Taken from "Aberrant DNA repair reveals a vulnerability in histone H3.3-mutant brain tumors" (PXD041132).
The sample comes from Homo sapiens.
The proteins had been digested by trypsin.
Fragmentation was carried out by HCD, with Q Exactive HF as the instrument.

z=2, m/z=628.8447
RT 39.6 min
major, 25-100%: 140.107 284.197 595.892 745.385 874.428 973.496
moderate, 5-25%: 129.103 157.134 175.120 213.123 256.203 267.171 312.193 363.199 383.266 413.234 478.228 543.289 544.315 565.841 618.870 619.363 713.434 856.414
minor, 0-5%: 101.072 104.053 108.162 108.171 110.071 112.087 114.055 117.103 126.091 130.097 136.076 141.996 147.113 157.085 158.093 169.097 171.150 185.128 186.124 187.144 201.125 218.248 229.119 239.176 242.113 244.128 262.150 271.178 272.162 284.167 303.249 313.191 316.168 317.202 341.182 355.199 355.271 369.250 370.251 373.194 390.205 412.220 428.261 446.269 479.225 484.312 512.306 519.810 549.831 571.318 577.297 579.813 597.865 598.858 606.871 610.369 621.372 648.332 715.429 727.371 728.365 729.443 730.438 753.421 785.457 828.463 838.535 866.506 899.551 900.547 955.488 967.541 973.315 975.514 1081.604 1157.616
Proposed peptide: VK(prop)VEPAVDTSR
How sure: 90%
Chemical formula: C54H93N15O19; Explained intensity: 57%; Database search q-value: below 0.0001; Organism: Homo sapiens; Observed mass: 1255.675 Da; Order not fixed by the main ion series: none
Matched peaks: 112.09 -> R-NH3 immonium, 158.09 -> y1-NH3, 169.10 -> internal-PA, 175.12 -> y1, 201.13 -> internal-VE-CO, 229.12 -> internal-VE, 256.20 -> a2, 262.15 -> y2, 267.17 -> b2-NH3, 284.20 -> b2, 355.27 -> a3, 363.20 -> y3, 373.19 -> y7++, 383.27 -> b3, 478.23 -> y4, 484.31 -> a4, 512.31 -> b4, 577.30 -> y5, 648.33 -> y6, 727.37 -> y7-H2O, 728.37 -> y7-NH3, 745.39 -> y7, 856.41 -> y8-H2O, 874.43 -> y8, 955.49 -> y9-H2O, 973.50 -> y9, 1157.62 -> y10